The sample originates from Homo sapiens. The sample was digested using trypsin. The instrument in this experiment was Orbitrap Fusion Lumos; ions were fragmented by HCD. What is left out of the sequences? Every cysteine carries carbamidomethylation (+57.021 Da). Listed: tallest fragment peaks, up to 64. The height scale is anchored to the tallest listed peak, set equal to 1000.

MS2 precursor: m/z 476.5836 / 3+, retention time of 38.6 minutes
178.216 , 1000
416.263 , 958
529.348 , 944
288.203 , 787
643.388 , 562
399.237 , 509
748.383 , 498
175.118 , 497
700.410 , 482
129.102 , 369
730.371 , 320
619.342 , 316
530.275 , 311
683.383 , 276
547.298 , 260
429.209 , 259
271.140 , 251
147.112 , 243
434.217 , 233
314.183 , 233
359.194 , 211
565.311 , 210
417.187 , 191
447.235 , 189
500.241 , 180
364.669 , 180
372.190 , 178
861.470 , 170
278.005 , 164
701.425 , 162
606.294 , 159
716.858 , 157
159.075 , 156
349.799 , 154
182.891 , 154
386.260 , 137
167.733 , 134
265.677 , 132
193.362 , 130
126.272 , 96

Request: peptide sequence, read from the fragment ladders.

Precursor record: m/z 476.5836 | charge 3+ | neutral mass 1426.729 Da.

The y ladder begins at 19.018 (water plus a proton) and is read from the C-terminus:
y1 175.118: +156.100 = R
y2 288.203: +113.085 = L/I
y3 416.263: +128.060 = Q
y4 529.348: +113.085 = L/I
y5 643.388: +114.040 = N
y6 700.410: +57.022 = G
Delta (MH+ - last y): 727.33 = a stretch of undetermined residues

b ions in order from the N-terminus, measured from a proton (1.007):
b? 314.183: +313.176 = a stretch of undetermined residues
b? 429.209: +115.026 = D
b? 500.241: +71.032 = A

The complement of y 700.410 lies 228.09 from b 500.241: a gap, perhaps D + L/I, or E + V, or M + P, or N + N

The steps fix [gap 313.176]DA[gap 228.09]GNLQLR, where a mass stands for residues that they leave open. Each L may be isoleucine.

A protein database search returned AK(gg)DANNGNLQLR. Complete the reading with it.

313.176: AK(gg), 313.175 by calculation
228.09: NN, 228.086 by calculation
Total: 1426.728 Da calculated, 1426.729 Da from the precursor.

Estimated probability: 99%
Assignments:
y3 416.26
y4 529.35
y2 288.20
y5 643.39
y3-NH3 399.24
y1 175.12
y6 700.41
y6-NH3 683.38
b3 429.21
b2 314.18
b4 500.24
b6++ 364.67
y10+++ 372.19